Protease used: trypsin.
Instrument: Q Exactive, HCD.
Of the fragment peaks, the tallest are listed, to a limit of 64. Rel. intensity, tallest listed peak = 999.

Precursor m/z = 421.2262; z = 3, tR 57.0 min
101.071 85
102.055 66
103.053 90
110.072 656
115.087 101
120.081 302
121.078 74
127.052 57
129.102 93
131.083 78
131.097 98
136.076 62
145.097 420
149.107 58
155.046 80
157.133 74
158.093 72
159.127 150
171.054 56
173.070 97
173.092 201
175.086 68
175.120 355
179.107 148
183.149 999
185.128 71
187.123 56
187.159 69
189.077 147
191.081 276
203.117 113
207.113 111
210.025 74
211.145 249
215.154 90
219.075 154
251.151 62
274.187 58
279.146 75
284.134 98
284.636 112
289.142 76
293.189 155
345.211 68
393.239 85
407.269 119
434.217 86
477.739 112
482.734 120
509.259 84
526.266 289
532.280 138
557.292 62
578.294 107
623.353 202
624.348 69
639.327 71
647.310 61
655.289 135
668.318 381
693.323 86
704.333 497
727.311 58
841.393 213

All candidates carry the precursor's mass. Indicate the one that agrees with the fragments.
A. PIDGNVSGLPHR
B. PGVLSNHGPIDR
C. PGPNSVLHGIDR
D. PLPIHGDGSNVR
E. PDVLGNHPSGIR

D, peptide PLPIHGDGSNVR. Matched fragment ions of the b and y series: 3 for A, 1 for B, 1 for C, 9 for D and 1 for E.

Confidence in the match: firm
Fragment annotation:
110.072  imm. H
158.093  y1-NH3
175.120  y1
183.149  a2
211.145  b2
274.187  y2
477.739  y9(2+)
526.266  y10(2+)
532.280  y5
647.310  y6
704.333  y7
841.393  y8